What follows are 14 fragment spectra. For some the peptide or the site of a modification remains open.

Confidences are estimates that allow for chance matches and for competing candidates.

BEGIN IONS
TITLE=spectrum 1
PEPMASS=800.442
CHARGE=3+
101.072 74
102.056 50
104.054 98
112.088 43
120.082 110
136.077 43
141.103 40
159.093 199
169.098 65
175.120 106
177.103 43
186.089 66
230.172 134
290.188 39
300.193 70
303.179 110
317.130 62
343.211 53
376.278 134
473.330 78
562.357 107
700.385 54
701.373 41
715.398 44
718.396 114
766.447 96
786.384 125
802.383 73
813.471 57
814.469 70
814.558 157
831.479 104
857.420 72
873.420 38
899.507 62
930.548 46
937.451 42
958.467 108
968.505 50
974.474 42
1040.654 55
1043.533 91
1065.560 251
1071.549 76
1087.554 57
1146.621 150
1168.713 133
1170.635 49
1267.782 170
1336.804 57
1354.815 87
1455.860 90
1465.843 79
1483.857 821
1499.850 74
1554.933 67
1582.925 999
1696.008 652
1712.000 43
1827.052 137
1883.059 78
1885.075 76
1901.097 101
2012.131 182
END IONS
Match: no peptide assigned

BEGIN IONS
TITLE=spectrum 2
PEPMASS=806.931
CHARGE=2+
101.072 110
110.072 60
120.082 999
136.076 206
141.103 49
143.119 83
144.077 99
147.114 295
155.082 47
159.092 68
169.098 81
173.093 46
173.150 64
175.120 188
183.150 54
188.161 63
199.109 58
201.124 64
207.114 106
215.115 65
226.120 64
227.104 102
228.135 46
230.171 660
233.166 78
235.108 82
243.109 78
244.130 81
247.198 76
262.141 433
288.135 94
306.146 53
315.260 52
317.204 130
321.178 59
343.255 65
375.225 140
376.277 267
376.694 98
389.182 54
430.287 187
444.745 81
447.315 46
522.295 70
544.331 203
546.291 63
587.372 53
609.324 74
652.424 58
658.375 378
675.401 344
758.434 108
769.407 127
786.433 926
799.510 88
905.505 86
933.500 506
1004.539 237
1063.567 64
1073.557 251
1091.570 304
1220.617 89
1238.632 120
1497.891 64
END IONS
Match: unknown

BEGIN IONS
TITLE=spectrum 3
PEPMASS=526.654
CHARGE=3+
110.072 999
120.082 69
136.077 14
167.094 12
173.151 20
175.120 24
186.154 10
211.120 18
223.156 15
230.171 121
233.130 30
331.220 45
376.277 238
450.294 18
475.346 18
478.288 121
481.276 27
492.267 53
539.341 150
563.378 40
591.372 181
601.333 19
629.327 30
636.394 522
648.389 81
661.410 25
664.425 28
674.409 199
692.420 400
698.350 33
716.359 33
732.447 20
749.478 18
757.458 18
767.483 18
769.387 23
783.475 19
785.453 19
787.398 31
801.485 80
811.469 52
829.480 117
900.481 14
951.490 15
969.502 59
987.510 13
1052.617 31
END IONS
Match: [TMT6plex]-TFITHIPYK[TMT6plex] 0.98
Mods: a TMT 6/10/11-plex tag on the N-terminus and a TMT 6/10/11-plex tag on K9
Theoretical neutral mass: 1576.9383 Da
Explained peaks: 376.28 [y1], 539.34 [y2], 636.39 [y3], 749.48 [y4], 331.22 [b1], 478.29 [b2], 591.37 [b3], 692.42 [b4], 829.48 [b5], 732.45 [y4-17], 674.41 [b4-18], 811.47 [b5-18], 450.29 [a2], 563.38 [a3], 664.43 [a4], 801.49 [a5], 110.07 [imm H], 120.08 [imm F], 136.08 [imm Y], 230.17 [tag ion]

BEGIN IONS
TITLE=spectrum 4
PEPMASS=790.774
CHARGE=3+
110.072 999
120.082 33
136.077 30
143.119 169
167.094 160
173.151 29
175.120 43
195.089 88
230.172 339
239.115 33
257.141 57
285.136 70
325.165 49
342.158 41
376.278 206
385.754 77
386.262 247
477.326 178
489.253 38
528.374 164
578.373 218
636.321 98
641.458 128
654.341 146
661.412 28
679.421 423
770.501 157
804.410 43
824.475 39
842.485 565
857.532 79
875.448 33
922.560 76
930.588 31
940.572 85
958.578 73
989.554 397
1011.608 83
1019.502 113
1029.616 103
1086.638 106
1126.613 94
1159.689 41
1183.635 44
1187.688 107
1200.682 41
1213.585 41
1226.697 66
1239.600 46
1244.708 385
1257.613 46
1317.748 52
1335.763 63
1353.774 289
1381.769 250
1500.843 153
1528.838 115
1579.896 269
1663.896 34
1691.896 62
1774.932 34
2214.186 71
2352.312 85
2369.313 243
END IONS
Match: unassigned

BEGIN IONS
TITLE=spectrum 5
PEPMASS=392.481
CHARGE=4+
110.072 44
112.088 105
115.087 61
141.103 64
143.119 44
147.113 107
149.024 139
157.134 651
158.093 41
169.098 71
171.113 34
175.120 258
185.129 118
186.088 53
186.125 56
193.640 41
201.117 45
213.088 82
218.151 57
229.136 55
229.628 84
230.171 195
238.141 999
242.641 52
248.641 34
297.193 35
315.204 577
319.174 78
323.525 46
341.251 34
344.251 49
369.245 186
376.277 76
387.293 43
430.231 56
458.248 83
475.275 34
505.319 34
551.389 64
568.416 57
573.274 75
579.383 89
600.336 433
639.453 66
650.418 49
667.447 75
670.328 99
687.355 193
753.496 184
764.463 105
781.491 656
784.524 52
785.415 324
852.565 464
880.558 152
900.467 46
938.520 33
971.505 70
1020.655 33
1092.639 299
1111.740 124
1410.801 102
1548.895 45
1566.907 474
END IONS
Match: [TMT6plex]-RPLANVPDGSRR 0.98
Mods: a TMT 6/10/11-plex tag on the N-terminus
Theoretical neutral mass: 1565.8953 Da
Explained peaks: 175.12 [y1], 475.28 [y4], 238.14 [y4(2+)], 687.36 [y6], 900.47 [y8], 971.51 [y9], 193.64 [b1(2+)], 667.45 [b4], 781.49 [b5], 880.56 [b6], 1092.64 [b8], 158.09 [y1-17], 201.12 [y3-17(2+)], 458.25 [y4-17], 229.14 [y4-18(2+)], 229.63 [y4-17(2+)], 573.27 [y5-17], 670.33 [y6-17], 579.38 [b3-17], 650.42 [b4-17], 764.46 [b5-17], 568.42 [a3], 639.45 [a4], 753.50 [a5], 852.57 [a6], 1566.91 [p], 112.09 [imm R-17], 230.17 [tag ion]

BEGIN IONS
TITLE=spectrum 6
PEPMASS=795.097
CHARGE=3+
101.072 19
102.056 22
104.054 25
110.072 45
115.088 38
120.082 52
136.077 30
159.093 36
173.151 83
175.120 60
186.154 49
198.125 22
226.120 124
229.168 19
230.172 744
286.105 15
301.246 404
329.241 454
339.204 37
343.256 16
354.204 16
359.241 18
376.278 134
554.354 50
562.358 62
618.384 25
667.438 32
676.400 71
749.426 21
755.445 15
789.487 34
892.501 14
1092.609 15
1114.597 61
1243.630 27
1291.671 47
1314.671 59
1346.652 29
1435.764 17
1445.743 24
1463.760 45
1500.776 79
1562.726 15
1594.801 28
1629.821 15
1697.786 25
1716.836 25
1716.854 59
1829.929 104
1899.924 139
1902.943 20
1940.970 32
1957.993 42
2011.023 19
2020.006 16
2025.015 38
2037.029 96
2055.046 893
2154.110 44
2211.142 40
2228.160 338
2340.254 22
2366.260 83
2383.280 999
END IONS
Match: no confident match

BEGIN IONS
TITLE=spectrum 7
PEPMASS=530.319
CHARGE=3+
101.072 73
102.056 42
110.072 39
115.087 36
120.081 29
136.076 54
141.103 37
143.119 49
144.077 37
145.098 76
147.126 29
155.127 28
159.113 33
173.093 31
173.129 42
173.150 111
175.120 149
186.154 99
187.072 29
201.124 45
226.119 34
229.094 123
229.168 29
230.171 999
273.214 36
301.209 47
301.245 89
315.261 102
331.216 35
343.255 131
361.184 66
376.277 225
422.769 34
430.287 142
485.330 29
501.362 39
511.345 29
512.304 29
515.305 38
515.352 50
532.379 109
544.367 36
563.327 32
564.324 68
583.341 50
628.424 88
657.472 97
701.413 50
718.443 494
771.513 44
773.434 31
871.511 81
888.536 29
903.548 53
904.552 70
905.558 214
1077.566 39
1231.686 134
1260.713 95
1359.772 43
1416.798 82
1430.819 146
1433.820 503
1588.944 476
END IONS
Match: [TMT6plex]-VTVVQDGERK[TMT6plex] 0.95
Mods: a TMT 6/10/11-plex tag on the N-terminus and a TMT 6/10/11-plex tag on K10
Theoretical neutral mass: 1587.9350 Da
Explained peaks: 376.28 [y1], 532.38 [y2], 331.22 [y3(2+)], 718.44 [y4], 1260.71 [y9], 430.29 [b2], 628.42 [b4], 871.51 [b6], 515.35 [y2-17], 701.41 [y4-17], 511.35 [b3-18], 301.25 [a1], 501.36 [a3], 1588.94 [p], 101.07 [imm Q], 102.06 [imm E], 230.17 [tag ion]

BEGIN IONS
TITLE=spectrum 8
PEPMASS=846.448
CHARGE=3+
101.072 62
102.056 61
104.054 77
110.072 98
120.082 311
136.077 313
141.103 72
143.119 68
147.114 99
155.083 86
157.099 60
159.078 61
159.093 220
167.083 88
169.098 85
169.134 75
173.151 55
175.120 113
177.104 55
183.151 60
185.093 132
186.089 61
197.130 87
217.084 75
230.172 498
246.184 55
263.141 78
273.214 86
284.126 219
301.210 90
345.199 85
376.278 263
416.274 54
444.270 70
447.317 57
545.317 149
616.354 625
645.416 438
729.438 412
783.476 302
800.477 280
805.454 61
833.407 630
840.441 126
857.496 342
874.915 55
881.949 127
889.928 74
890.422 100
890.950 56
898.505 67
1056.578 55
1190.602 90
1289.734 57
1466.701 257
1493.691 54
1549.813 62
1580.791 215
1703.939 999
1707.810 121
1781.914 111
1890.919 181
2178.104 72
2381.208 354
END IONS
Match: unknown

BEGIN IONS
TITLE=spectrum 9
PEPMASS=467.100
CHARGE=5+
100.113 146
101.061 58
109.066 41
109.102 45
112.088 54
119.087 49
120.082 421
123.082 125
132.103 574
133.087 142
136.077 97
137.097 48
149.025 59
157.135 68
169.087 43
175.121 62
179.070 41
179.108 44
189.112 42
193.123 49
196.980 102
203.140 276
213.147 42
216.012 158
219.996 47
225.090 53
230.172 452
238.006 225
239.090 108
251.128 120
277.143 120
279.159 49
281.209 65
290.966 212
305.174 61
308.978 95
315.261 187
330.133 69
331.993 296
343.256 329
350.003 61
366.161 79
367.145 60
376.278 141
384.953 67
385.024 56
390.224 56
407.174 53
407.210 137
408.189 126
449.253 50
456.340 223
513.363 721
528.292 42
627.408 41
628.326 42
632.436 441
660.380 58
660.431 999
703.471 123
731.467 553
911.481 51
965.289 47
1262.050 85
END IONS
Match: no confident match

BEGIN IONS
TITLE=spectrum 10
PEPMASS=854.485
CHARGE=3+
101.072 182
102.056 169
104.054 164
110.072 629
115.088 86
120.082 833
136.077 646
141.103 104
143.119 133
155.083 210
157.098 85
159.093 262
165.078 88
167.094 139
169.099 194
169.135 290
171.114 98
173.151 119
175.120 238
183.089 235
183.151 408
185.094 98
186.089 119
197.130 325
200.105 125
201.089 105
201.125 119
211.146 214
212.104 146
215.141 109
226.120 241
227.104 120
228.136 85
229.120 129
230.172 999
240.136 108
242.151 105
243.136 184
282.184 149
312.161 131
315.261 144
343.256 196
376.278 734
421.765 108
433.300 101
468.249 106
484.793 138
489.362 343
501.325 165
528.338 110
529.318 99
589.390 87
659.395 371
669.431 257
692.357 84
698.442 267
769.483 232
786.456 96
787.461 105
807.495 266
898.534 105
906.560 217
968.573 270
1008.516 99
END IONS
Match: not identified

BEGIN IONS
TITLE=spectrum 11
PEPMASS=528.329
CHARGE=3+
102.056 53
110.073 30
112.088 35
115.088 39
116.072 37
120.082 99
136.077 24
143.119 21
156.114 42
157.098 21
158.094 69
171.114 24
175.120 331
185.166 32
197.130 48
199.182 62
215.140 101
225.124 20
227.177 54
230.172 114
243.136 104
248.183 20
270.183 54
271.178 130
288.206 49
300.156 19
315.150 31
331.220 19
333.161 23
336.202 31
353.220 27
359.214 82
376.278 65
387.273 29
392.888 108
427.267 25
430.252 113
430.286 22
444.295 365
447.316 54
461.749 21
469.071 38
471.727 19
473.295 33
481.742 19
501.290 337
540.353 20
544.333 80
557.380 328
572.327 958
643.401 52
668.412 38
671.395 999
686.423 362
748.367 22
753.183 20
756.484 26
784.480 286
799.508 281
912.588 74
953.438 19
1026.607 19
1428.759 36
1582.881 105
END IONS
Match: [TMT6plex]-EAAAVLLEIGVIR 0.99
Mods: a TMT 6/10/11-plex tag on the N-terminus
Theoretical neutral mass: 1581.9657 Da
Explained peaks: 175.12 [y1], 288.21 [y2], 387.27 [y3], 444.30 [y4], 557.38 [y5], 686.42 [y6], 799.51 [y7], 912.59 [y8], 359.21 [b1], 430.25 [b2], 501.29 [b3], 572.33 [b4], 671.40 [b5], 784.48 [b6], 1026.61 [b8], 158.09 [y1-17], 271.18 [y2-17], 427.27 [y4-17], 540.35 [y5-17], 668.41 [y6-18], 331.22 [a1], 473.30 [a3], 544.33 [a4], 643.40 [a5], 756.48 [a6], 143.12 [int AV-28], 157.10 [int GV], 171.11 [int AV], 199.18 [int LL-28], 215.14 [int LE-28], 225.12 [int LE-18], 227.18 [int LL], 243.14 [int LE], 270.18 [int IGV], 300.16 [int EIG], 102.06 [imm E], 112.09 [imm R-17], 230.17 [tag ion]

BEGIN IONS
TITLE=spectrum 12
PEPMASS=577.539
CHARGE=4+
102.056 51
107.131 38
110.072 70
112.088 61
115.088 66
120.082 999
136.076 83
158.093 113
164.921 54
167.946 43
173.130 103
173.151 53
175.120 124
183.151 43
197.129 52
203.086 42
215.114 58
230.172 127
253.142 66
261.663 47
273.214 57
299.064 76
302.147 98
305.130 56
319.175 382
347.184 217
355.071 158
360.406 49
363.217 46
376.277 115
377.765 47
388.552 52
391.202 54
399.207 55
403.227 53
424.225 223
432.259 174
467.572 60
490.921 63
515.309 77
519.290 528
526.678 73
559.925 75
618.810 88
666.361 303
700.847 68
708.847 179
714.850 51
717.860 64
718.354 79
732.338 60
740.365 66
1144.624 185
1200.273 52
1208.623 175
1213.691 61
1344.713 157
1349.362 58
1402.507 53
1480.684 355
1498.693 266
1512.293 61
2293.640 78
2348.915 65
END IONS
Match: not identified

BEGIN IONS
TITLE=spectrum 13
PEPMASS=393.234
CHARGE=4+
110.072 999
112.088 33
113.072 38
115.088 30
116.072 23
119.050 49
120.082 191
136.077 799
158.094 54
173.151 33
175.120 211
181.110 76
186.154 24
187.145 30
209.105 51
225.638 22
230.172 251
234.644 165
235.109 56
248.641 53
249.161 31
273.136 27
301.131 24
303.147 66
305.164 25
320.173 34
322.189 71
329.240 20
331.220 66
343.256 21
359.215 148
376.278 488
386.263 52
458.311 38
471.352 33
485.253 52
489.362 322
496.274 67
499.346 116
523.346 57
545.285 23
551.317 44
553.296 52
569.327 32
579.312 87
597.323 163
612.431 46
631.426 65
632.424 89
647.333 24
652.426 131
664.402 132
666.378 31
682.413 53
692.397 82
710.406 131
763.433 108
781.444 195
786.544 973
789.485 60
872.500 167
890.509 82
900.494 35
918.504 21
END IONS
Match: [TMT6plex]-EHTLAHYLK[TMT6plex] 0.99
Mods: a TMT 6/10/11-plex tag on the N-terminus and a TMT 6/10/11-plex tag on K9
Theoretical neutral mass: 1568.9081 Da
Explained peaks: 376.28 [y1], 489.36 [y2], 652.43 [y3], 789.49 [y4], 359.22 [b1], 496.27 [b2], 248.64 [b2(2+)], 597.32 [b3], 710.41 [b4], 781.44 [b5], 918.50 [b6], 471.35 [y2-18], 579.31 [b3-18], 692.40 [b4-18], 763.43 [b5-18], 900.49 [b6-18], 331.22 [a1], 569.33 [a3], 682.41 [a4], 890.51 [a6], 181.11 [int AH-28], 209.11 [int AH], 273.14 [int HY-28], 301.13 [int HY], 322.19 [int LAH], 485.25 [int LAHY], 110.07 [imm H], 136.08 [imm Y], 230.17 [tag ion]

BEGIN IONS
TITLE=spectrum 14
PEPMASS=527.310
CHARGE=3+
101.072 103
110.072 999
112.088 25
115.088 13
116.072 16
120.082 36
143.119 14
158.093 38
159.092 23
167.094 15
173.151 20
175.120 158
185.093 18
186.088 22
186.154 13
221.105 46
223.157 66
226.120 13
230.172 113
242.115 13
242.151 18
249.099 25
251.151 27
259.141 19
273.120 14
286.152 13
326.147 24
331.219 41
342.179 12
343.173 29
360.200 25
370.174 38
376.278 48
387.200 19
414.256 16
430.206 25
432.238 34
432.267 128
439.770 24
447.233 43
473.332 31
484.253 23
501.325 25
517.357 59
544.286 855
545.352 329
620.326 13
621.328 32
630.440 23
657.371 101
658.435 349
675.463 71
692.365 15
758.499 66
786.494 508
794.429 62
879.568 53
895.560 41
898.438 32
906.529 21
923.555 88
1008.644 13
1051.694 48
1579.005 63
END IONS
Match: [TMT6plex]-TTILQHIPSGQR 0.99
Mods: a TMT 6/10/11-plex tag on the N-terminus
Theoretical neutral mass: 1578.9045 Da
Explained peaks: 175.12 [y1], 360.20 [y3], 447.23 [y4], 544.29 [y5], 657.37 [y6], 794.43 [y7], 331.22 [b1], 432.27 [b2], 545.35 [b3], 658.44 [b4], 786.49 [b5], 923.56 [b6], 158.09 [y1-17], 286.15 [y2-17], 343.17 [y3-17], 430.21 [y4-17], 414.26 [b2-18], 906.53 [b6-17], 517.36 [a3], 630.44 [a4], 758.50 [a5], 895.56 [a6], 185.09 [int PS], 186.09 [int GQ], 223.16 [int HI-28], 242.12 [int PSG], 242.15 [int LQ], 251.15 [int HI], 273.12 [int SGQ], 370.17 [int PSGQ], 101.07 [imm Q], 110.07 [imm H], 112.09 [imm R-17], 230.17 [tag ion]

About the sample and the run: The specimen is from Cupriavidus necator H16. Proteins were proteolysed with trypsin. Instrument | Q Exactive. These are deconvoluted peaks, so an ion of higher charge, the precursor included, can appear at its 1+ m/z.